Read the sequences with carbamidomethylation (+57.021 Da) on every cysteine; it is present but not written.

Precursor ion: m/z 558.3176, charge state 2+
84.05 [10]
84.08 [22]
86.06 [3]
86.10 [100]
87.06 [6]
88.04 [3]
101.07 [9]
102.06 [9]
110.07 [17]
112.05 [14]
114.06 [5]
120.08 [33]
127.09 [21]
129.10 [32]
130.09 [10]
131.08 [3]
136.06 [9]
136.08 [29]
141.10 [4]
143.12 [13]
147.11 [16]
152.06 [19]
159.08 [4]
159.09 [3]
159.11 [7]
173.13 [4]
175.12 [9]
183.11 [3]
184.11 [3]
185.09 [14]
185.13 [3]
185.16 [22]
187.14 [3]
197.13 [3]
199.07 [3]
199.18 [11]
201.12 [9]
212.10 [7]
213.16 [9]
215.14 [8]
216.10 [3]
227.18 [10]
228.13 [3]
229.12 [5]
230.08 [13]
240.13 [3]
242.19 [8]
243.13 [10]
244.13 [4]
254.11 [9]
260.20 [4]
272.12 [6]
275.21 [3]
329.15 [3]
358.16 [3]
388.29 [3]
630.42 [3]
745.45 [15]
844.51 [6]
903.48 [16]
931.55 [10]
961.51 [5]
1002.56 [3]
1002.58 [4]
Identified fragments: 84.05: imm. E-H2O; 84.08: imm. K-NH3; 86.06: a1+; 86.10: imm. L/I; 88.04: imm. D; 102.06: imm. E; 114.06: b1+; 129.10: y1-H2O+; 130.09: y1-NH3+; 147.11: y1+; 185.09: b2+; 244.13: a3+; 254.11: b3-H2O+; 272.12: b3+; 275.21: y2+; 358.16: int DLE; 388.29: y3+; 630.42: y5+; 745.45: y6+; 844.51: y7+; 931.55: y8+; 1002.58: y9+
Peptide: (ac)-AASVDLELKK
ID confidence: very strong, 99%
Formula: C49H86N12O17 | Mass error: -2.5 ppm | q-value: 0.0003 | Protein match: Prefoldin subunit 1 (Pfdn1, Q9CWM4) | Organism: Mus musculus | Stretches of unproven order: L6-E7

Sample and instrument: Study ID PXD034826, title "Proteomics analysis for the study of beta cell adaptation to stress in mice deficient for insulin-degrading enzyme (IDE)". The specimen is from Mus musculus. Sample conditions: strain: NOD; material: pancreatic islets. The enzyme used for digestion was trypsin. The experiment used timsTOF as its mass spectrometer. Fragment m/z values are singly charged equivalents where a charge could be assigned, and as recorded otherwise.